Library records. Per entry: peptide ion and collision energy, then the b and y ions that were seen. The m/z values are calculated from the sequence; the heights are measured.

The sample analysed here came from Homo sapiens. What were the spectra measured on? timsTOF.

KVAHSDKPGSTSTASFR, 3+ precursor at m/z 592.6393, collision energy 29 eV
1) 228.171 = 78 [b2]
2) 299.208 = 235 [b3]
3) 383.714 = 90 [b7++]
4) 385.196 = 200 [y7++]
5) 409.219 = 168 [y3]
6) 428.712 = 389 [y8++]
7) 432.240 = 273 [b8++]
8) 436.267 = 191 [b4]
9) 460.751 = 200 [b9++]
10) 480.257 = 213 [y4]
11) 504.267 = 196 [b10++]
12) 505.749 = 540 [y10++]
13) 523.299 = 150 [b5]
14) 554.791 = 288 [b11++]
15) 569.796 = 54 [y11++]
16) 581.304 = 230 [y5]
17) 598.307 = 224 [b12++]
18) 627.310 = 164 [y12++]
19) 638.326 = 148 [b6]
20) 648.831 = 307 [b13++]
21) 668.336 = 419 [y6]
22) 670.826 = 439 [y13++]
23) 684.349 = 204 [b14++]
24) 727.865 = 172 [b15++]
25) 739.355 = 1000 [y14++]
26) 766.421 = 280 [b7]
27) 769.384 = 144 [y7]
28) 774.874 = 983 [y15++]
29) 801.400 = 179 [b16++]
30) 824.408 = 553 [y16++]
31) 856.416 = 136 [y8]
32) 913.437 = 219 [y9]
33) 920.495 = 122 [b9]
34) 1007.527 = 105 [b10]
35) 1010.490 = 325 [y10]
36) 1138.585 = 144 [y11]
37) 1253.612 = 129 [y12]

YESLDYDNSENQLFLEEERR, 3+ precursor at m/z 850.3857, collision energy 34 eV
1) 293.113 = 259 [b2]
2) 380.145 = 898 [b3]
3) 493.229 = 333 [b4]
4) 886.346 = 361 [b7]
5) 971.451 = 497 [y15++]
6) 1000.389 = 469 [b8]
7) 1028.964 = 599 [y16++]
8) 1085.506 = 571 [y17++]
9) 1129.022 = 1000 [y18++]
10) 1193.543 = 449 [y19++]

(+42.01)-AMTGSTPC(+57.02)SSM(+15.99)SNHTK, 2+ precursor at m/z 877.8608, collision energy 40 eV
1) 245.095 = 215 [b2]
2) 346.143 = 708 [b3]
3) 385.219 = 354 [y3]
4) 403.165 = 346 [b4]
5) 490.197 = 546 [b5]
6) 586.294 = 662 [y5]
7) 733.330 = 846 [y6]
8) 820.362 = 377 [y7]
9) 907.394 = 446 [y8]
10) 1067.424 = 408 [y9]
11) 1164.477 = 485 [y10]
12) 1265.525 = 1000 [y11]
13) 1409.578 = 346 [y13]
14) 1510.626 = 354 [y14]

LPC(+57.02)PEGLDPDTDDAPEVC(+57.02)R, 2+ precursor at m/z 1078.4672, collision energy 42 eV
1) 597.270 = 1000 [b5]
2) 660.313 = 208 [y5]
3) 731.350 = 248 [y6]
4) 846.377 = 712 [y7]
5) 882.403 = 464 [b8]
6) 1062.452 = 184 [y9]
7) 1274.532 = 328 [y11]
8) 1310.557 = 264 [b12]